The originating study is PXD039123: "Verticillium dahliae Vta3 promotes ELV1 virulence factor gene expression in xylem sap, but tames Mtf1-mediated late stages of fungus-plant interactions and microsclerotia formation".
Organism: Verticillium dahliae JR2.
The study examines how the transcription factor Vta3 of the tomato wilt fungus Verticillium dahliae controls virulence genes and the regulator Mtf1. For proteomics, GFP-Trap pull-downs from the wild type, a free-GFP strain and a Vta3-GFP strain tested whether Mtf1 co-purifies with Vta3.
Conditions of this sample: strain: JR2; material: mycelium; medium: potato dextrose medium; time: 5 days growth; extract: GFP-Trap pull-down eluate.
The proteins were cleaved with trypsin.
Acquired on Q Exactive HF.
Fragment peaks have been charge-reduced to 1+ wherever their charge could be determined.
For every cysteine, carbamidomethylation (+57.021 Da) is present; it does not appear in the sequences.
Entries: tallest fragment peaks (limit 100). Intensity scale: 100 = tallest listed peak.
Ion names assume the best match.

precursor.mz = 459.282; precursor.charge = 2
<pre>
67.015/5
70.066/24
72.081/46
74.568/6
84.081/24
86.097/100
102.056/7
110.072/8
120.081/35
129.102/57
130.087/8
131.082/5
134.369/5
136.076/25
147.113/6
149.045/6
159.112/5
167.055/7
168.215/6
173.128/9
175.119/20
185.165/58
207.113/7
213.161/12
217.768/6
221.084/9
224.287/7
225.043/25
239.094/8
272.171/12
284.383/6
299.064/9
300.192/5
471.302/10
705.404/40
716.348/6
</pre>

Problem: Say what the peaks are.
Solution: 175.119 -> y1, 272.171 -> y2, 471.302 -> y4, 705.404 -> y6, 213.161 -> b2, 300.192 -> b3, 185.165 -> a2, 70.066 -> P immonium, 72.081 -> V immonium, 84.081 -> K-NH3 immonium, 86.097 -> L/I immonium, 120.081 -> F immonium

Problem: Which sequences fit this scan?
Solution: IVSFAKPR
Confidence in the match: 0.98

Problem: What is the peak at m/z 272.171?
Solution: At m/z 272.171: y2, corresponding to the last 2 residues (PR), charge 1+.

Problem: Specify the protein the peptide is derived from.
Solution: PCI domain-containing protein (BJF96_g5360, A0A2J8D104), residues 433 to 440.

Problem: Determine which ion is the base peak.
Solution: It is L/I immonium at m/z 86.097: the immonium ion of leucine or isoleucine.

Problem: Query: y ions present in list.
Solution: y1, y2, y4 and y6.